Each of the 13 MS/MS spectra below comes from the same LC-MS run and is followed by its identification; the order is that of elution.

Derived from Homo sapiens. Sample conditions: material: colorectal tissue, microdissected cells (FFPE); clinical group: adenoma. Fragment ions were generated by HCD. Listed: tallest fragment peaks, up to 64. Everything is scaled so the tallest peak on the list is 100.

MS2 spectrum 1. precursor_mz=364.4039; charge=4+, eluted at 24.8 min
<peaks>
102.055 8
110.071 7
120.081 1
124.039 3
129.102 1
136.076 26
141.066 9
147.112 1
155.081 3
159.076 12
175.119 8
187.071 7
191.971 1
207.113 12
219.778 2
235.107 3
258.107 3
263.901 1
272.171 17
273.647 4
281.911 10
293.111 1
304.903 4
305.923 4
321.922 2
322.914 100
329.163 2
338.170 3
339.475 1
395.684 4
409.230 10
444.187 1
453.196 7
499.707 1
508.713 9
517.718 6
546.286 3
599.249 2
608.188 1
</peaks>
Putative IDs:
#1 GEAYEDDEHHPR - 99%
Molecular formula: C60H83N19O24 | Calculated mass: 1453.5858 Da | Bonds covered: 10 of 11 | Species: Homo sapiens | Observed mass: 1453.586 Da
Peak labels:
102.055,imm. E
110.071,imm. H
136.076,imm. Y
159.076,a2
175.119,y1
187.071,b2
207.113,internal-AY-CO
235.107,internal-AY
258.107,b3
272.171,y2
273.647,y4 2+
293.111,internal-YE
329.163,y5-H2O 2+
338.170,y5 2+
395.684,y6 2+
409.230,y3
444.187,y7-H2O 2+
453.196,y7 2+
508.713,y8-H2O 2+
517.718,y8 2+
546.286,y4
599.249,y9 2+

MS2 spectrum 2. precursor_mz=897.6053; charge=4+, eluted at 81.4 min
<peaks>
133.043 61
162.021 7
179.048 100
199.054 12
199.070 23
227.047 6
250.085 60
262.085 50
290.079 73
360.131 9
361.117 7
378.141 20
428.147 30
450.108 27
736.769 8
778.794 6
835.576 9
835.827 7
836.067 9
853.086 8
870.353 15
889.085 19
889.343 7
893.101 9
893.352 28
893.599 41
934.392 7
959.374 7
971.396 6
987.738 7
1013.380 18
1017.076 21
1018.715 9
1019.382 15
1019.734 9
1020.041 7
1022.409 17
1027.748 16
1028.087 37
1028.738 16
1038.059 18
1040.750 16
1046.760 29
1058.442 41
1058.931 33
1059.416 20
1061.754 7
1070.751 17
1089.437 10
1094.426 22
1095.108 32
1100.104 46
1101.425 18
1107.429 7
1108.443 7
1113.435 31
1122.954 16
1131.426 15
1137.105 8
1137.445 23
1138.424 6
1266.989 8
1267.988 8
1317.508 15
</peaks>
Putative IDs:
#1 C[Carbamidomethyl]EC[Carbamidomethyl]GPGGHVTC[Carbamidomethyl]QEGAAC[Carbamidomethyl]GPHEEC[Carbamidomethyl]RLEDGVQAC[Carbamidomethyl] - 90%
Molecular formula: C138H215N47O54S6 | Calculated mass: 3586.3847 Da | Bonds covered: 12 of 31 | Species: Homo sapiens | Observed mass: 3586.392 Da
Peak labels:
133.043,a1
179.048,y1
250.085,y2
262.085,a2
290.079,b2
360.131,y3-H2O
361.117,y3-NH3
378.141,y3
428.147,b8 2+
450.108,b3
736.769,b13 2+
870.353,y15-NH3 2+
893.101,precursor-H2O 4+
893.352,precursor-NH3 4+
893.599,precursor-NH3 4+ iso1
1018.715,b27 3+
1027.748,y28 3+
1028.087,y28 3+ iso1
1046.760,y29 3+
1058.442,y19 2+
1070.751,b29 3+
1100.104,y30 3+
1113.435,b30 3+
1122.954,y20 2+
1137.105,b31 3+
1137.445,b31 3+ iso1
1266.989,y22 2+
1317.508,y23 2+

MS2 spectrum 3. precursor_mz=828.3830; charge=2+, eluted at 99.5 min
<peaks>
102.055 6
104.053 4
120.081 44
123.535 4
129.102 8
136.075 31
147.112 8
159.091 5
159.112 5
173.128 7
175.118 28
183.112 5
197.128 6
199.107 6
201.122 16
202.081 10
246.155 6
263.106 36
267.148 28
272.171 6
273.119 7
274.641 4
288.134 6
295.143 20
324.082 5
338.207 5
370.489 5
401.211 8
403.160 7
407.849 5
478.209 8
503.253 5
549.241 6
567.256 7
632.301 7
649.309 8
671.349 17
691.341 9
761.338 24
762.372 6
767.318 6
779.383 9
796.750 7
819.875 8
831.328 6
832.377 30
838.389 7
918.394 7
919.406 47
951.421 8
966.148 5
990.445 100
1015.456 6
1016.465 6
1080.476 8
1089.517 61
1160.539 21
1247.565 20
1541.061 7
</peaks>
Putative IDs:
#1 FFNSAVASAEEEQAR - 90%
Molecular formula: C71H106N20O26 | Calculated mass: 1654.7587 Da | Bonds covered: 11 of 14 | Observed mass: 1654.751 Da
Peak labels:
102.055,imm. E
120.081,imm. F
175.118,y1
202.081,internal-NS
246.155,y2
267.148,a2
273.119,internal-NSA
295.143,b2
478.209,b4-H2O
503.253,y4
549.241,b5-H2O
567.256,b5
632.301,y5
761.338,y6
819.875,precursor-NH3 2+
832.377,y7
919.406,y8
990.445,y9
1089.517,y10
1160.539,y11

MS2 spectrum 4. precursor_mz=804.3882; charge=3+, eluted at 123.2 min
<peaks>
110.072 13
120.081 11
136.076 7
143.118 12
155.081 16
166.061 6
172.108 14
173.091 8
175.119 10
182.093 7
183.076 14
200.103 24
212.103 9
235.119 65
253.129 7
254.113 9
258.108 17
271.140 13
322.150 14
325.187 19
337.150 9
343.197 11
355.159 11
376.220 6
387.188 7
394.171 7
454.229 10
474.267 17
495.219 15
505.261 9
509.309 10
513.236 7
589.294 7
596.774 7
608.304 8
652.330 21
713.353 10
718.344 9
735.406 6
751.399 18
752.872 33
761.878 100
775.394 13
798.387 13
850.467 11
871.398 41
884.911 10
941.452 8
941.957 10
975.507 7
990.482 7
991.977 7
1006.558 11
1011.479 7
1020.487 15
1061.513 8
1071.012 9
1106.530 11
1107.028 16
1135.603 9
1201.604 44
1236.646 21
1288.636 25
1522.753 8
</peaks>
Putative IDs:
#1 QAATGTIMDPHSPESLSVDEAVR - 99%
Molecular formula: C100H163N29O38S | Calculated mass: 2410.1435 Da | Bonds covered: 15 of 22 | Species: Homo sapiens | Observed mass: 2410.143 Da
Peak labels:
110.072,imm. H
155.081,internal-AT-H2O
172.108,a2
173.091,internal-AT
175.119,y1
182.093,b2-H2O
183.076,b2-NH3
200.103,b2
235.119,internal-PH
253.129,b3-H2O
254.113,b3-NH3
271.140,b3
322.150,internal-PHS
355.159,b4-NH3
474.267,y4
589.294,y5
596.774,b12-H2O 2+
713.353,y13 2+
752.872,y14-H2O 2+
761.878,y14 2+
775.394,y7
798.387,precursor-H2O 3+
871.398,b9-H2O
884.911,y16 2+
941.452,y17 2+
941.957,y17 2+ iso1
975.507,y9
991.977,y18 2+
1011.479,y19-H2O 2+
1020.487,y19 2+
1071.012,y20 2+
1106.530,y21 2+
1107.028,y21 2+ iso1
1201.604,y11
1288.636,y12
1522.753,y14

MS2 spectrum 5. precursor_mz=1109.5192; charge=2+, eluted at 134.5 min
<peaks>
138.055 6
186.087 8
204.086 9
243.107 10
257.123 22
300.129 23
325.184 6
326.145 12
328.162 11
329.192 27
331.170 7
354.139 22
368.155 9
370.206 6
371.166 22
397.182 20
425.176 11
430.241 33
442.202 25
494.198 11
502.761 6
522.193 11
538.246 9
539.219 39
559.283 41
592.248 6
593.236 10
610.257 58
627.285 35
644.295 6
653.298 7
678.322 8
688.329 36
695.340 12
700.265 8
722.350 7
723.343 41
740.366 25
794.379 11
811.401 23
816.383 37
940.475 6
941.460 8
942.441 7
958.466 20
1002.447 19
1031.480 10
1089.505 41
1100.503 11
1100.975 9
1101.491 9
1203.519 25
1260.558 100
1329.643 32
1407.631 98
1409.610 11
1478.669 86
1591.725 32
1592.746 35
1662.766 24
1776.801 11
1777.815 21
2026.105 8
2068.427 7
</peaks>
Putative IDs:
#1 GGGQAANALAFGNSWQEETRPG - 99%
Molecular formula: C94H140N30O33 | Calculated mass: 2217.0199 Da | Bonds covered: 16 of 21 | Species: Homo sapiens | Observed mass: 2217.024 Da
Peak labels:
186.087,internal-GQ
243.107,internal-GGQ
257.123,internal-GQA
300.129,b4
328.162,internal-GQAA
329.192,y3
354.139,b5-NH3
370.206,internal-ANAL
371.166,b5
425.176,b6-NH3
430.241,y4
442.202,b6
538.246,b7-H2O
539.219,b7-NH3
559.283,y5
610.257,b8-NH3
627.285,b8
688.329,y6
722.350,b9-H2O
723.343,b9-NH3
740.366,b9
794.379,b10-NH3
811.401,b10
816.383,y7
940.475,b11-H2O
941.460,b11-NH3
958.466,b11
1002.447,y8
1089.505,y9
1100.503,precursor-H2O 2+
1203.519,y10
1260.558,y11
1407.631,y12
1478.669,y13
1591.725,y14
1662.766,y15
1776.801,y16
1777.815,y16 iso1

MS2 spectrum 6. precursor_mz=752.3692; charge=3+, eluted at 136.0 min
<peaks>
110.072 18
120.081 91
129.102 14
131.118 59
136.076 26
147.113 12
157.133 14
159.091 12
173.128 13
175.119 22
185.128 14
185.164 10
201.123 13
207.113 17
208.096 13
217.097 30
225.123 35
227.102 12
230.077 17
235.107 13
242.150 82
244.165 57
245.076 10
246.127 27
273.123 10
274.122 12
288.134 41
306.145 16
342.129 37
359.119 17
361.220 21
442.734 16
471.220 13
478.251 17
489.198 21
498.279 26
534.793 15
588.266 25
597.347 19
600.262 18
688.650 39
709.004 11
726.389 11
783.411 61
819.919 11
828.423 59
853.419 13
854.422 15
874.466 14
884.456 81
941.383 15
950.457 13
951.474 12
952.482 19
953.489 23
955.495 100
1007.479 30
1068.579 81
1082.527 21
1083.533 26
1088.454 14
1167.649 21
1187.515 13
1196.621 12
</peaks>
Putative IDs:
#1 LQNDEPEDFVIATGEVHSVR - 99%
Molecular formula: C97H151N27O35 | Calculated mass: 2254.0866 Da | Bonds covered: 15 of 19 | Species: Homo sapiens | Observed mass: 2254.086 Da
Peak labels:
110.072,imm. H
120.081,imm. F
157.133,internal-IA-CO
175.119,y1
185.128,internal-IA
225.123,b2-NH3
227.102,internal-EP
230.077,internal-ND
242.150,b2
245.076,internal-DE
342.129,internal-DEP
359.119,internal-NDE
361.220,y3
442.734,y8 2+
471.220,b4
478.251,y9 2+
489.198,internal-PEDF
498.279,y4
534.793,y10 2+
588.266,internal-PEDFV
597.347,y5
600.262,b5
726.389,y6
783.411,y7
828.423,y15 2+
884.456,y8
941.383,b8
950.457,y17 2+
955.495,y9
1007.479,y18 2+
1068.579,y10
1088.454,b9
1167.649,y11
1187.515,b10

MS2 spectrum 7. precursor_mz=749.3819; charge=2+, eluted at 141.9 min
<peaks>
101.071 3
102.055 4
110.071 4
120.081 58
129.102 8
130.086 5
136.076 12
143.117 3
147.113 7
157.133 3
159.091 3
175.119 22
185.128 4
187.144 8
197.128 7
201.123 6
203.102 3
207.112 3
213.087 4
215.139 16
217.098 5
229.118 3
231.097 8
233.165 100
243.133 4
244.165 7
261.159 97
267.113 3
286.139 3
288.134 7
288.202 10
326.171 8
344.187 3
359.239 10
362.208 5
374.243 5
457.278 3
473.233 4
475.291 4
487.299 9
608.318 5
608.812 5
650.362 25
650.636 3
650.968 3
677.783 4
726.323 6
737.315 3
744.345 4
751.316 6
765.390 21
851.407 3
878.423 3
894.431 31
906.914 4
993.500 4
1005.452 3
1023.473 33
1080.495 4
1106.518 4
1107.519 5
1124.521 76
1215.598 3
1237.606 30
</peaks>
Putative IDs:
#1 LFITEEDYQALR - 99%
Molecular formula: C68H104N16O22 | Calculated mass: 1496.7511 Da | Bonds covered: 10 of 11 | Species: Homo sapiens | Observed mass: 1496.749 Da
Peak labels:
101.071,imm. Q
102.055,imm. E
120.081,imm. F
136.076,imm. Y
157.133,internal-AL-CO
175.119,y1
185.128,internal-AL
187.144,internal-IT-CO
197.128,internal-IT-H2O
203.102,internal-TE-CO
213.087,internal-TE-H2O
215.139,internal-IT
231.097,internal-TE
233.165,a2
261.159,b2
288.202,y2
359.239,y3
362.208,internal-FIT
374.243,b3
457.278,b4-H2O
475.291,b4
487.299,y4
650.362,y5
765.390,y6
894.431,y7
1023.473,y8
1106.518,y9-H2O
1107.519,y9-H2O iso1
1124.521,y9
1237.606,y10

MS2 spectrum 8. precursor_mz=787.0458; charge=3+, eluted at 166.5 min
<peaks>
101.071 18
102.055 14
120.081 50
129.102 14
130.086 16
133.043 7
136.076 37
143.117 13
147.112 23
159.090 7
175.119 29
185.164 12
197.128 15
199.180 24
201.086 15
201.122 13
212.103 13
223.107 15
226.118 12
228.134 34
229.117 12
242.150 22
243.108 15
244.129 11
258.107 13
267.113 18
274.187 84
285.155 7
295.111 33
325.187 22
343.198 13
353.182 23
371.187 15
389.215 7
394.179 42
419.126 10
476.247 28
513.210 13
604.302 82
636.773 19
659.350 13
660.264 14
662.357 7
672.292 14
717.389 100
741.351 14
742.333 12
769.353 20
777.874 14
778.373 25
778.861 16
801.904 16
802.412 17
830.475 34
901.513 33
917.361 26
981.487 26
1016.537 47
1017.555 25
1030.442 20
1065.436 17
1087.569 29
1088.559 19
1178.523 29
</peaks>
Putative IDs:
#1 EAGLC[Carbamidomethyl]EEQLNQADALLQSDVR - 99%
Molecular formula: C96H159N29O38S | Calculated mass: 2358.1122 Da | Bonds covered: 16 of 20 | Species: Homo sapiens | Observed mass: 2358.116 Da
Peak labels:
101.071,imm. Q
102.055,a1
133.043,imm. C(cam)
175.119,y1
201.086,b2
228.134,internal-LN
242.150,internal-QL
243.108,internal-NQ
258.107,b3
274.187,y2
343.198,a4
353.182,b4-H2O
371.187,b4
389.215,y3
476.247,y4
513.210,b5-H2O
604.302,y5
660.264,b6
717.389,y6
830.475,y7
901.513,y8
917.361,b8
1016.537,y9
1030.442,b9
1087.569,y10

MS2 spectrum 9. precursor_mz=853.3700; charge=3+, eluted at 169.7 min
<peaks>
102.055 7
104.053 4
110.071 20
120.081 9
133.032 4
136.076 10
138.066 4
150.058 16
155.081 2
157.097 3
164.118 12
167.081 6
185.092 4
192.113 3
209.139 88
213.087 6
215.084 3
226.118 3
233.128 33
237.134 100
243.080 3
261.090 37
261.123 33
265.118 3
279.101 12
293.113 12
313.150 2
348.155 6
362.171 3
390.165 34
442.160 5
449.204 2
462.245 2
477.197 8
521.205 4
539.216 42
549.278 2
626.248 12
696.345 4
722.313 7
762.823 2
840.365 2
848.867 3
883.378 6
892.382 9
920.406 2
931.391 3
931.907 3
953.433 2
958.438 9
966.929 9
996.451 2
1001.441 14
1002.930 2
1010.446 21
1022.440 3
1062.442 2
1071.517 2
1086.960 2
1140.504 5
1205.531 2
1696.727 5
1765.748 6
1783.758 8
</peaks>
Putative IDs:
#1 HVPGASFFDIEEC[Carbamidomethyl]RDTASPYEM - 99%
Molecular formula: C111H160N28O38S2 | Calculated mass: 2557.0890 Da | Bonds covered: 11 of 21 | Species: Homo sapiens | Observed mass: 2557.088 Da
Peak labels:
102.055,imm. E
104.053,imm. M
110.071,imm. H
120.081,imm. F
136.076,imm. Y
150.058,y1
155.081,internal-PG
157.097,internal-SP-CO
167.081,internal-SP-H2O
185.092,internal-SP
209.139,a2
226.118,internal-PGA
233.128,internal-PY-CO
237.134,b2
261.090,y2-H2O
261.123,internal-PY
265.118,internal-YE-CO
279.101,y2
293.113,internal-YE
313.150,internal-PGAS
348.155,internal-SPY
390.165,internal-PYE
442.160,y3
462.245,b5
477.197,internal-SPYE
521.205,y4-H2O
539.216,y4
549.278,b6
626.248,y5
696.345,b7
958.438,b9
966.929,b17 2+
1001.441,b18-H2O 2+
1010.446,b18 2+
1071.517,b10
1140.504,b20 2+

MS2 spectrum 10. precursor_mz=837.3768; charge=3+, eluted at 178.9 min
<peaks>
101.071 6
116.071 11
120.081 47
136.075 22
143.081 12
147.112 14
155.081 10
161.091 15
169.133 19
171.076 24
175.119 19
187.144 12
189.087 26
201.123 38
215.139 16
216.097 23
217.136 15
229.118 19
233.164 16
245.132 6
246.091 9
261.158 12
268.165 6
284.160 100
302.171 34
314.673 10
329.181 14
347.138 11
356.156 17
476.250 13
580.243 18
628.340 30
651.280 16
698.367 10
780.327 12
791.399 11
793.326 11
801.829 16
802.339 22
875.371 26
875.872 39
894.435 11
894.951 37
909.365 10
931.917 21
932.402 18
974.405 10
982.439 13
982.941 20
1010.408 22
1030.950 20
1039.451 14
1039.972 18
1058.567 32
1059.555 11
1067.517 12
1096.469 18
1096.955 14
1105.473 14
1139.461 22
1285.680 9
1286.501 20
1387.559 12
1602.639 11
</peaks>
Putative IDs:
#1 STLMNTLFNTTFETEEASHHEA - 99%
Molecular formula: C107H160N28O40S | Calculated mass: 2509.1067 Da | Bonds covered: 15 of 21 | Species: Homo sapiens | Observed mass: 2509.109 Da
Peak labels:
120.081,imm. F
161.091,a2
171.076,b2-H2O
187.144,internal-TL-CO
189.087,b2
215.139,internal-TL
216.097,internal-NT
217.136,internal-LM-CO
233.164,internal-LF-CO
245.132,internal-LM
246.091,internal-MN
261.158,internal-LF
284.160,b3-H2O
302.171,b3
329.181,internal-NTL
347.138,internal-MNT
356.156,y3
476.250,internal-NTLF
580.243,y5
651.280,y6
780.327,y7
793.326,y14-NH3 2+
801.829,y14 2+
875.371,y15 2+
875.872,y15 2+ iso1
909.365,y8
931.917,y16 2+
982.439,y17 2+
982.941,y17 2+ iso1
1010.408,y9
1030.950,y18-NH3 2+
1039.451,y18 2+
1096.469,y19-NH3 2+
1139.461,y10
1387.559,y12
1602.639,y14

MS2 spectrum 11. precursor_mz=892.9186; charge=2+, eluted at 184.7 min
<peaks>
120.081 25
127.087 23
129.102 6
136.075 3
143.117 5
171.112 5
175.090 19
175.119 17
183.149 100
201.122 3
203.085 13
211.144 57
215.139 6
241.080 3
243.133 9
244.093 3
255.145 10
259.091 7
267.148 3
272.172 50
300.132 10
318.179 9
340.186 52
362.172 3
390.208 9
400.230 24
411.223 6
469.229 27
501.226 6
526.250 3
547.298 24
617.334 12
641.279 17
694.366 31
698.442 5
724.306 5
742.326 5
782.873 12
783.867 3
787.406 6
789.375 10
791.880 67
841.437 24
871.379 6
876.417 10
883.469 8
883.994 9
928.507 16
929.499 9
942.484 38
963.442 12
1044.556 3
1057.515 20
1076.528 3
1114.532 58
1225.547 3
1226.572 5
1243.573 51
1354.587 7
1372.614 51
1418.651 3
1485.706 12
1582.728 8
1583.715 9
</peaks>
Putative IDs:
#1 AMPLEEGDTFFFQPR - 99%
Molecular formula: C82H117N19O24S | Calculated mass: 1783.8240 Da | Bonds covered: 13 of 14 | Species: Homo sapiens | Observed mass: 1783.823 Da
Peak labels:
120.081,imm. F
175.090,a2
175.119,y1
183.149,internal-PL-CO
203.085,b2
211.144,internal-PL
215.139,internal-LE-CO
241.080,internal-EE-H2O
243.133,internal-LE
255.145,y2-NH3
259.091,internal-EE
272.172,y2
340.186,internal-PLE
400.230,y3
469.229,internal-PLEE
526.250,internal-PLEEG
547.298,y4
641.279,internal-PLEEGD
694.366,y5
782.873,y13-H2O 2+
791.880,y13 2+
841.437,y6
942.484,y7
1057.515,y8
1114.532,y9
1243.573,y10
1372.614,y11
1485.706,y12

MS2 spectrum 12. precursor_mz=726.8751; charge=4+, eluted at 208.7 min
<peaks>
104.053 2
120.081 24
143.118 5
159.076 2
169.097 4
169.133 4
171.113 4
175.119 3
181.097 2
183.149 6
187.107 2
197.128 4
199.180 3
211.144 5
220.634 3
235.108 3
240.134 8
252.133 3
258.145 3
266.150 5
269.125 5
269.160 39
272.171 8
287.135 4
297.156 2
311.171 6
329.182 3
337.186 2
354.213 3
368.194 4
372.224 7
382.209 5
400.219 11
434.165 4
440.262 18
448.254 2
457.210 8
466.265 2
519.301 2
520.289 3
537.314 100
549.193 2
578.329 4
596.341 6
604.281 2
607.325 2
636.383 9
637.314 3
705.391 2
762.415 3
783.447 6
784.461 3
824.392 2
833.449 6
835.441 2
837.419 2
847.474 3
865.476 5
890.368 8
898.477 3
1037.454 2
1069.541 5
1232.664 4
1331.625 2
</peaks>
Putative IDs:
#1 GLSAAPVPTAPAAGAPLMDFGNDFVPPAPR - 99%
Molecular formula: C132H202N34O38S | Calculated mass: 2903.4640 Da | Bonds covered: 16 of 29 | Species: Homo sapiens | Observed mass: 2903.471 Da
Peak labels:
104.053,imm. M
120.081,imm. F
143.118,a2
159.076,internal-SA
169.097,internal-AP
169.133,internal-PV-CO
171.113,b2
175.119,y1
183.149,internal-PL-CO
197.128,internal-PV
211.144,internal-PL
220.634,y4 2+
240.134,b3-H2O
258.145,b3
266.150,internal-PPA
269.160,y5 2+
272.171,y2
297.156,internal-PAAG
311.171,b4-H2O
329.182,b4
368.194,internal-PAAGA
372.224,a5
382.209,b5-H2O
400.219,b5
434.165,internal-DFGN
440.262,y4
457.210,internal-PLMD
466.265,internal-PVPTA
520.289,y5-NH3
537.314,y5
578.329,b7-H2O
596.341,b7
604.281,internal-PLMDF
636.383,y6
783.447,y7
847.474,b10-H2O
865.476,b10
898.477,y8
1069.541,y10
1232.664,b15
1331.625,y12

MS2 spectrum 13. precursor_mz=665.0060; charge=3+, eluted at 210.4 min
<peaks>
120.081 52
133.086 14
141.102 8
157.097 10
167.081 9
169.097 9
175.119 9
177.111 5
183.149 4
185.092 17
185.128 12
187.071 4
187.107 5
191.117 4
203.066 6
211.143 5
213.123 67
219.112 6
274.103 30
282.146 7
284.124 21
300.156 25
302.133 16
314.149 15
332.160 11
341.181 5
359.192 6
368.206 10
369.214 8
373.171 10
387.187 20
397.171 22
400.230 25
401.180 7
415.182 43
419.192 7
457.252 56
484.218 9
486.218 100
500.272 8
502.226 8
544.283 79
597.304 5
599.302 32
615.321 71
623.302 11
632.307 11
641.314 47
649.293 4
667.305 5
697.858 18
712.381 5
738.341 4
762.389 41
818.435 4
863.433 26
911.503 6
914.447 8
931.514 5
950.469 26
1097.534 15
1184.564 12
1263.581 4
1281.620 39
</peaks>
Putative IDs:
#1 [Acetyl]-AVSDALLPSFSTFASGPAGR - 99%
Molecular formula: C89H137N23O29 | Calculated mass: 1991.9953 Da | Bonds covered: 16 of 19 | Species: Homo sapiens | Observed mass: 1991.996 Da
Peak labels:
120.081,imm. F
141.102,internal-PA-CO
157.097,internal-PS-CO
167.081,internal-PS-H2O
169.097,internal-PA
175.119,y1
183.149,internal-LP-CO
185.092,internal-PS
185.128,a2
187.071,internal-DA
187.107,internal-VS
191.117,internal-FA-CO
203.066,internal-SD
211.143,internal-LP
213.123,b2
219.112,internal-FA
274.103,internal-SDA
282.146,b3-H2O
284.124,internal-VSD-H2O
300.156,b3
302.133,internal-VSD
314.149,internal-PSF-H2O
332.160,internal-PSF
373.171,internal-VSDA
387.187,a4
397.171,b4-H2O
400.230,y4
415.182,b4
419.192,internal-PSFS
457.252,y5
486.218,b5
544.283,y6
597.304,y7-H2O
599.302,b6
615.321,y7
632.307,y13-H2O 2+
641.314,y13 2+
667.305,internal-PSFSTF
697.858,y14 2+
712.381,b7
762.389,y8
863.433,y9
950.469,y10
1097.534,y11
1184.564,y12
1281.620,y13